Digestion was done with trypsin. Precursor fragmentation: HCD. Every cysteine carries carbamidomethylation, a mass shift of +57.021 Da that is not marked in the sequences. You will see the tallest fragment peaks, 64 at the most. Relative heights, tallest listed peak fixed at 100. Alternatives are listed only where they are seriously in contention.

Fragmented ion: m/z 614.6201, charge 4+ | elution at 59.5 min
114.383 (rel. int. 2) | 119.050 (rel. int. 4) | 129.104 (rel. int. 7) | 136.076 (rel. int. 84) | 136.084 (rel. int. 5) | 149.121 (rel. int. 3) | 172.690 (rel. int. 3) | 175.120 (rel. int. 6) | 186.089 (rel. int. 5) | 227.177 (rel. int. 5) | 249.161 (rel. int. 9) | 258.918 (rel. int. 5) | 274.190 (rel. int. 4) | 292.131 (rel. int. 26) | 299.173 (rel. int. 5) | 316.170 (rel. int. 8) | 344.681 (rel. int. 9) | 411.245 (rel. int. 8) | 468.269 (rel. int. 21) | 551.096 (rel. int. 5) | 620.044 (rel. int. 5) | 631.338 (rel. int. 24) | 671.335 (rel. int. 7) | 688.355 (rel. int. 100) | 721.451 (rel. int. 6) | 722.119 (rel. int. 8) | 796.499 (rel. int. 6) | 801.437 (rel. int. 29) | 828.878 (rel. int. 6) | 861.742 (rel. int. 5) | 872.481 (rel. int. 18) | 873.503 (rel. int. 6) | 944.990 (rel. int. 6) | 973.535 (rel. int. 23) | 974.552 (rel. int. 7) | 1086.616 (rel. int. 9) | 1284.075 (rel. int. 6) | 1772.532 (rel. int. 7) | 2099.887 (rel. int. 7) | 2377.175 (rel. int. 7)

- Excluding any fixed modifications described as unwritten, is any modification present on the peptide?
  Modifications to report: none.

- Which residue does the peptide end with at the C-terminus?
  Arginine [R].

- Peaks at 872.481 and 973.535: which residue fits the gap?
  The gap amounts to 101.054; the matching residue is threonine (T) at residue mass 101.048.

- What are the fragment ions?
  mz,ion
136.076,imm. Y
175.120,y1
186.089,int. NA
227.177,int. LL
274.190,y2
292.131,b3
299.173,int. LNA
316.170,y5^2
344.681,y6^2
411.245,y3
468.269,y4
631.338,y5
671.335,y6-NH3
688.355,y6
722.119,y20^3
801.437,y7
872.481,y8
973.535,y9
1086.616,y10

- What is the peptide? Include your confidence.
  GAYLNALKIAKLLLTAIGYGHVR
Confidence in the match: 0.99
Other candidates: none close